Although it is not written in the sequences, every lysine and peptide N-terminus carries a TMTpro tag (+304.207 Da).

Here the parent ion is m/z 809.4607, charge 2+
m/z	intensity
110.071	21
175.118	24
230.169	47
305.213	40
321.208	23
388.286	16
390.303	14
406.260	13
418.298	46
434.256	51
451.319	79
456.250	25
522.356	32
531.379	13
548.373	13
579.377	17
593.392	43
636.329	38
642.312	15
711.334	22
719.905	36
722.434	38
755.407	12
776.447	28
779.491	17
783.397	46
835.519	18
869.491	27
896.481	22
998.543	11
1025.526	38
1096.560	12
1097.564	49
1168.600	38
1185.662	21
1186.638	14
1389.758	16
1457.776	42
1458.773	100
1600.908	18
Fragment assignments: [(451.32, "y1"), (522.36, "y2"), (593.39, "y3"), (722.43, "y4"), (835.52, "y5"), (434.26, "b1"), (636.33, "b2"), (783.40, "b3"), (896.48, "b4"), (1025.53, "b5"), (1096.56, "b6"), (406.26, "a1"), (755.41, "a3"), (305.21, "intact tag")]
Sequence: EW(ox)FLEAAK (0.90)
Elemental formula: C64[13C]14H118N12[15N]4O20
Theoretical neutral mass: 1616.9059 Da
Bonds covered: 7 of 7
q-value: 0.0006
Measured neutral mass: 1616.907 Da

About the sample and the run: Source species: Mus musculus. Conditions of this sample: strain: C57BL/6J; genotype: wild type; mixed in run: ages 6, 15, 24 and 30 months. Proteolytic enzyme: trypsin. Analysis was carried out on Orbitrap Fusion Lumos.